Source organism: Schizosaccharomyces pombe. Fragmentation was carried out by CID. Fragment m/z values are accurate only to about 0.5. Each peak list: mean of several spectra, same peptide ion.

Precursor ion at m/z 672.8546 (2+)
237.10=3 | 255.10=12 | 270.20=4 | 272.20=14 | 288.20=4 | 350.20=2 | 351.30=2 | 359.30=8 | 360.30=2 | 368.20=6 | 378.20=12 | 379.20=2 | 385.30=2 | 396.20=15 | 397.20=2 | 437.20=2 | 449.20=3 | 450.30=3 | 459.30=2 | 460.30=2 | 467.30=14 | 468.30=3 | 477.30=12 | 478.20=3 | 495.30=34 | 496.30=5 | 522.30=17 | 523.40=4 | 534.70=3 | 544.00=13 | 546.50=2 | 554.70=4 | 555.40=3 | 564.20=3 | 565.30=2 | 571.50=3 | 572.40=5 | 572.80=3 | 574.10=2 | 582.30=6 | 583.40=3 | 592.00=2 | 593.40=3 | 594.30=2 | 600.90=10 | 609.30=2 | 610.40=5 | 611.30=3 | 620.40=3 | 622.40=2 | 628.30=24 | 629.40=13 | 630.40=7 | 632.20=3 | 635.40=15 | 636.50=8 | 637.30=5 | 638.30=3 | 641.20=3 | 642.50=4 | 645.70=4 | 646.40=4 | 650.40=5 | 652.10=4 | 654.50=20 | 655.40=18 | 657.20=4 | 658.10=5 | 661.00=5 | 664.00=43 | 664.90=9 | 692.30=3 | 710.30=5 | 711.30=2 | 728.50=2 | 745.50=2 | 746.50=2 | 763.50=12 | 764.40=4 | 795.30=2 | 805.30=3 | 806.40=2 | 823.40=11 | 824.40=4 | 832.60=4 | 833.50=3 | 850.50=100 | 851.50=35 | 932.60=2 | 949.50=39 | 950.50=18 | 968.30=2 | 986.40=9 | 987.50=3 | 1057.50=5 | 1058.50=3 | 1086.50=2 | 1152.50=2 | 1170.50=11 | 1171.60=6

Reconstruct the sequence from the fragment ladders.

The precursor is at m/z 672.8546, its charge is 2+, and its neutral mass is 1343.695 Da.

y ions read from the C-terminal end; the starting point is water plus a proton (19.018):
y2 288.20: +269.18 = a gap consistent with L/I + R
y3 359.30: +71.10 = A
y4 522.30: +163.00 = Y
y5 635.40: +113.10 = L/I
y6 763.50: +128.10 = K/Q
y7 850.50: +87.00 = S
y8 949.50: +99.00 = V
Subtracting the last y ion from MH+: 395.20 = an unassigned stretch

From a start of one proton (1.007), the b ions read from the N-terminal end:
b(n) 396.20: +395.19 = an unassigned stretch
b(n) 495.30: +99.10 = V
b(n) 582.30: +87.00 = S
b(n) 710.30: +128.00 = K/Q
b(n) 823.40: +113.10 = L/I
b(n) 986.40: +163.00 = Y
b(n) 1057.50: +71.10 = A
b(n) 1170.50: +113.00 = L/I
Subtracting water and the last b ion from MH+: 156.19 = R

Partial sequence: [gap 395.19]VS(K/Q)LYALR. L stands for leucine or isoleucine, which have the same mass.

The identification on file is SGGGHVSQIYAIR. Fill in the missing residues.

Gap 395.19 -> SGGGH (395.155)
Calculated mass 1343.695 Da; observed 1343.695 Da.

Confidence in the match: almost certain
What each peak is: 270.20 (y2-H2O), 288.20 (y2), 359.30 (y3), 360.30 (y3 isotope), 368.20 (a5), 378.20 (b5-H2O), 379.20 (b5-H2O isotope), 396.20 (b5), 397.20 (b5 isotope), 477.30 (b6-H2O), 478.20 (b6-H2O isotope), 495.30 (b6), 496.30 (b6 isotope), 522.30 (y4), 523.40 (y4 isotope), 544.00 (y9++), 564.20 (b7-H2O), 582.30 (b7), 600.90 (y11++), 635.40 (y5), 636.50 (y5 isotope), 664.00 (parent-H2O++), 692.30 (b8-H2O), 710.30 (b8), 711.30 (b8 isotope), 763.50 (y6), 764.40 (y6 isotope), 805.30 (b9-H2O), 823.40 (b9), 824.40 (b9 isotope), 850.50 (y7), 851.50 (y7 isotope), 949.50 (y8), 950.50 (y8 isotope), 986.40 (b10), 987.50 (b10 isotope), 1057.50 (b11), 1058.50 (b11 isotope), 1170.50 (b12), 1171.60 (b12 isotope)